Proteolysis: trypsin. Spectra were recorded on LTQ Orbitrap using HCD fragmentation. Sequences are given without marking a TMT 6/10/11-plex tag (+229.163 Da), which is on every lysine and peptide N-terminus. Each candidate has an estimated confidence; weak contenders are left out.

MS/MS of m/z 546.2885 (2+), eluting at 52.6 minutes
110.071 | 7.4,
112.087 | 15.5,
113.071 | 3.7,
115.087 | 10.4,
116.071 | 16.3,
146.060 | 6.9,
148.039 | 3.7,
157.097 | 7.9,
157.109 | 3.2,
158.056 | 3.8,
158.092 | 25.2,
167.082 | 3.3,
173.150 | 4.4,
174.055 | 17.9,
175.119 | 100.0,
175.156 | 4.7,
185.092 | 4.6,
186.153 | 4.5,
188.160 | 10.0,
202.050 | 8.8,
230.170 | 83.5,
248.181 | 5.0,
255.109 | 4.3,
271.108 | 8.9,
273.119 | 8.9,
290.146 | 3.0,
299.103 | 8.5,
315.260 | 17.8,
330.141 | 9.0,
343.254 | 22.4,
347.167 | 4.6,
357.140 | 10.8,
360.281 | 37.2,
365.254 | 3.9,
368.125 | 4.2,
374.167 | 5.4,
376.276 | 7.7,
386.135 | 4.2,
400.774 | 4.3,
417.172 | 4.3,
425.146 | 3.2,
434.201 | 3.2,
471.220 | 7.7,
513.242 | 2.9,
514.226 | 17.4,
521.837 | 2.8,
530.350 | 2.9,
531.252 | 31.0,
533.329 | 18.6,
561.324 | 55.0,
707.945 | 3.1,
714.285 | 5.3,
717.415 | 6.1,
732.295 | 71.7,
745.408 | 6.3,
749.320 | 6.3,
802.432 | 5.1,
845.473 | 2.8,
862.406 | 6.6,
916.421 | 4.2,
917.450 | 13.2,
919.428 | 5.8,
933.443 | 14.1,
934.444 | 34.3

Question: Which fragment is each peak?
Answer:
* 175.119 = y1+ +R
* 290.146 = y2+ +D
* 347.167 = y3+ +G
* 434.201 = y4+ +S
* 531.252 = y5+ +P
* 749.320 = y6+ +W(diox)
* 343.254 = b1+ +L
* 561.324 = b2+ +W(diox)
* 745.408 = b4+ +PS
* 802.432 = b5+ +G
* 917.450 = b6+ +D
* 157.109 = y1-H2O+
* 158.092 = y1-NH3+
* 273.119 = y2-NH3+
* 330.141 = y3-NH3+
* 417.172 = y4-NH3+
* 513.242 = y5-H2O+
* 514.226 = y5-NH3+
* 732.295 = y6-NH3+
* 315.260 = a1+
* 533.329 = a2+
* 717.415 = a4+
* 157.097 = internal PS-CO
* 167.082 = internal PS-H2O
* 185.092 = internal PS
* 357.140 = internal PSGD
* 112.087 = imm(R-NH3)
* 230.170 = intact tag

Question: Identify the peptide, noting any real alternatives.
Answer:
1. LW(diox)PSGDR [90%]

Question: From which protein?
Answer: Bifunctional phosphoribosylaminoimidazole carboxylase/phosphoribosylaminoimidazole succinocarboxamide synthetase (PAICS, P22234), residues 216 to 222.

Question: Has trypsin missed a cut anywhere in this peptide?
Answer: None were missed.

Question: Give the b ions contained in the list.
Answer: b1, b2, b4, b5 and b6.